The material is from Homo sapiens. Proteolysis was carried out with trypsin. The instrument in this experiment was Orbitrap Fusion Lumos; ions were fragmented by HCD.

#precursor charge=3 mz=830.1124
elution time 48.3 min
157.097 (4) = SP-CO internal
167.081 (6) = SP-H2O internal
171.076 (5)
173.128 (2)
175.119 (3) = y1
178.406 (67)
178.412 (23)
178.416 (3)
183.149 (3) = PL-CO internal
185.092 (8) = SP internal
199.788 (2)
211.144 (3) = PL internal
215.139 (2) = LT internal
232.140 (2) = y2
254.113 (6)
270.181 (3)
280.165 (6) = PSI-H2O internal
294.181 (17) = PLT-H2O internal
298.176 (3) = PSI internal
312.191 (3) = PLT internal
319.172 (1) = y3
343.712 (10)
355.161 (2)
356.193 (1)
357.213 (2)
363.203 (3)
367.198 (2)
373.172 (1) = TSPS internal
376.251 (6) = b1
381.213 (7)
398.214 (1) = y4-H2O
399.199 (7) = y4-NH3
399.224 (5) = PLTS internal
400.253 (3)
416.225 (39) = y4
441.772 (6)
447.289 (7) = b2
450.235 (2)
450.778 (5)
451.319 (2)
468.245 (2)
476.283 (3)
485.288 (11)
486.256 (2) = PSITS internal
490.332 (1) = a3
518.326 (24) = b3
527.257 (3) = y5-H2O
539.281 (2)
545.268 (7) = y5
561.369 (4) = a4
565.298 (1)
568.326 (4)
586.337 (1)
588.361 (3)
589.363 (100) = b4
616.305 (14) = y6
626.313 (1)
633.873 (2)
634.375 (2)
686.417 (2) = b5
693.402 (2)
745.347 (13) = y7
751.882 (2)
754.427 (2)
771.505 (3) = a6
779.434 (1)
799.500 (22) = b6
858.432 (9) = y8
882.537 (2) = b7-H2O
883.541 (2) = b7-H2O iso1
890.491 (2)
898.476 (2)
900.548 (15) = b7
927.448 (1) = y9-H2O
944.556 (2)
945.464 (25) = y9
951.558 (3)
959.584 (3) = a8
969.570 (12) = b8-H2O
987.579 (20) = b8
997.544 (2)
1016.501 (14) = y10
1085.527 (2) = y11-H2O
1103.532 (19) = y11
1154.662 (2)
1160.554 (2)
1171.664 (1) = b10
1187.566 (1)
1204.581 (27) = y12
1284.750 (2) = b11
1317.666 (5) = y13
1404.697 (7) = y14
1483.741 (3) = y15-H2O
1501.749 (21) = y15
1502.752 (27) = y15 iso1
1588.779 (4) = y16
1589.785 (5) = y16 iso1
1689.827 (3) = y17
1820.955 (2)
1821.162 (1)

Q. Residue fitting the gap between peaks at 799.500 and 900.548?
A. The peaks are 101.048 apart, matching threonine (T) with residue mass 101.048.

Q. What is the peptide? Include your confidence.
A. (tmtpro)-AAAAPLTSPSITSASLEAEPSGR - 0.99

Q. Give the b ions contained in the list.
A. b1, b2, b3, b4, b5, b6, b7, b8, b10 and b11.

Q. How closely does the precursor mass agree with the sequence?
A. The calculated m/z comes out at 830.1120, for an error of +0.5 ppm.